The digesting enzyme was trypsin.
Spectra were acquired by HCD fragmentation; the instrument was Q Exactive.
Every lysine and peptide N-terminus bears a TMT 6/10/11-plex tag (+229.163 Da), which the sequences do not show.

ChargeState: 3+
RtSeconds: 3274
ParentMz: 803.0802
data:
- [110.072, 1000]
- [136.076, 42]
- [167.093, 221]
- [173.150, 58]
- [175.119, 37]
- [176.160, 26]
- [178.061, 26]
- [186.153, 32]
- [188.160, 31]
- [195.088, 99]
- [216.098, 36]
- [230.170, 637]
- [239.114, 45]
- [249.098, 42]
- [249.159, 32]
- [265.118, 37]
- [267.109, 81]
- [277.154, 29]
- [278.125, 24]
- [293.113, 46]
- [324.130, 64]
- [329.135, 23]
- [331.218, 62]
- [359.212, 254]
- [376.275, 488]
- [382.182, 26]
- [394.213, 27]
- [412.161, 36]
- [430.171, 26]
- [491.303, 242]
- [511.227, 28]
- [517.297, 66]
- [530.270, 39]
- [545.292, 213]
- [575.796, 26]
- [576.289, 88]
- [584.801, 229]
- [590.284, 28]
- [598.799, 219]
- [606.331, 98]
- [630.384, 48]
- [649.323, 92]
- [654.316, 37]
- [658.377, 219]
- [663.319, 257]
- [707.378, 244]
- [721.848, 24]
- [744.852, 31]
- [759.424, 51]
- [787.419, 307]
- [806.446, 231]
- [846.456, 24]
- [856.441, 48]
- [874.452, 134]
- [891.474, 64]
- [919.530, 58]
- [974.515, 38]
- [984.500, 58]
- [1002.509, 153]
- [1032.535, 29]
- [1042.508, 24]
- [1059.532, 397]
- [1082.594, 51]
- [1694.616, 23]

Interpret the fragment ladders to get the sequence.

The precursor's neutral mass is 2406.219 Da, given m/z 803.0802 and charge 3+.

Series: y; read from: C-terminus; start: water plus a proton (19.018):
y1 376.275: +357.257 = K(+229.16)
y2 491.303: +115.028 = D
y3 606.331: +115.028 = D
y4 707.378: +101.047 = T
y5 806.446: +99.068 = V
y6 919.530: +113.084 = L/I
y7 1082.594: +163.064 = Y
Taking the last y ion from MH+ leaves 1324.63 = a gap that this step does not resolve

b series | from N-terminus | start H+ (1.007):
b1 359.212: +358.205 = E with the terminal +229.16
b2 545.292: +186.080 = W
b3 658.377: +113.085 = L/I
b4 787.419: +129.042 = E
b5 874.452: +87.033 = S
b6 1002.509: +128.057 = Q
b7 1059.532: +57.023 = G

From b 1059.532, y 1082.594 and the neutral mass: 266.11 = maybe E + H; order not shown

So far the sequence reads EWLESQG[gap 266.11]YLVTDDK, with masses in place of the unread parts. L stands for leucine or isoleucine, which have the same mass.

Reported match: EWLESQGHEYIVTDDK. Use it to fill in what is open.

HE accounts for the 266.11 gap (calc. 266.102).
Whole peptide: calculated 2406.211 Da, measured 2406.219.

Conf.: near certain, 99%
Assigned peaks:
ion	m/z
imm. H	110.072
cleaved tag	230.170
y1	376.275
b7	1059.532
b4	787.419
b9++	663.319
b1	359.212
y4	707.378
y2	491.303
y5	806.446
internal GH-CO	167.093
b3	658.377
b8++	598.799
b2	545.292
b6	1002.509
b5	874.452
internal GH	195.088
y3	606.331
internal HE	267.109
a2	517.297
internal GHE	324.130
a1	331.218
b6-H2O	984.500
y6	919.530
y7	1082.594
a4	759.424
a3	630.384
b5-H2O	856.441
internal EY	293.113
internal HE-CO	239.114
internal HE-H2O	249.098
imm. Y	136.076
a6	974.515
b9-H2O++	654.316
internal EY-CO	265.118
internal SQ	216.098
internal HEY-H2O	412.161
internal YI-CO	249.159
b10++	744.852
internal YI	277.154
b8-NH3++	590.284
internal HEY	430.171
b7-NH3	1042.508
a5	846.456